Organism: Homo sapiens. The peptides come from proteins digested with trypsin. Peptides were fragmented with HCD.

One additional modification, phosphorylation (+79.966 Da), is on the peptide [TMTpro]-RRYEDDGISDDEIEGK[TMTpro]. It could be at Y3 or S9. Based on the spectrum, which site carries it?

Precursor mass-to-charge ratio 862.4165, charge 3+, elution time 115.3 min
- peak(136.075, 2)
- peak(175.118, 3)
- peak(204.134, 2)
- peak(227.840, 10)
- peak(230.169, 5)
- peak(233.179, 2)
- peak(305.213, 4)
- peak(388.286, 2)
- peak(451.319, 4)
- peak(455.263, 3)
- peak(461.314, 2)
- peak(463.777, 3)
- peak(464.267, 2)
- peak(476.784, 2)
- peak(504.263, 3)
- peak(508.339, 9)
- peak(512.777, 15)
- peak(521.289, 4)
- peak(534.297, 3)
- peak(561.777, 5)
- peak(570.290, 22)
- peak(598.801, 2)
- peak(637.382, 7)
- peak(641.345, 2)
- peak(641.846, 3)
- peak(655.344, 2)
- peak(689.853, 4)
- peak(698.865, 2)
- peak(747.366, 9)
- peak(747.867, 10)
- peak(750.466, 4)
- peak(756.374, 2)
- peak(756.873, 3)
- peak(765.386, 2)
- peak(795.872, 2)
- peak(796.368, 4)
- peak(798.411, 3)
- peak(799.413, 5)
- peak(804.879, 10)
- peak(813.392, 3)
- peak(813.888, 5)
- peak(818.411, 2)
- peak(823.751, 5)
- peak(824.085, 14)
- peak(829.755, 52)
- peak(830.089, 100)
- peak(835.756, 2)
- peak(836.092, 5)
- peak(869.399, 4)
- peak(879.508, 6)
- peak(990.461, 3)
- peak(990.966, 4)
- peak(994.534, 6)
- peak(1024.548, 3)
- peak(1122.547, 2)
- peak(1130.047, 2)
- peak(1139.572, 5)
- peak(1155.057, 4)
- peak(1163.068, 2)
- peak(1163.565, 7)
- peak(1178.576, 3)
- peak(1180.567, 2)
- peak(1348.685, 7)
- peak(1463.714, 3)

The modification must be on S9, not on Y3, to fit b5++ at 512.777, b6++ at 570.290 and b6 at 1139.572. The site is S9: [TMTpro]-RRYEDDGIS[Phospho]DDEIEGK[TMTpro].

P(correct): 0.99
Peak assignments:
451.319 y1
508.339 y2
637.382 y3
750.466 y4
879.508 y5
994.534 y6
461.314 b1
455.263 b4++
1024.548 b5
512.777 b5++
1139.572 b6
570.290 b6++
598.801 b7++
655.344 b8++
1348.685 y10-H3PO4
1463.714 y11-H3PO4
504.263 b5-NH3++
1122.547 b6-NH3
561.777 b6-NH3++
1178.576 b7-H2O
689.853 b9-H3PO4++
747.366 b10-H3PO4++
804.879 b11-H3PO4++
869.399 b12-H3PO4++
990.461 b14-H3PO4++
829.755 precursor-H3PO4+++
136.075 immonium Y
305.213 cleaved tag
747.867 b10-H3PO4++ 13C
830.089 precursor-H3PO4+++ 13C
990.966 b14-H3PO4++ 13C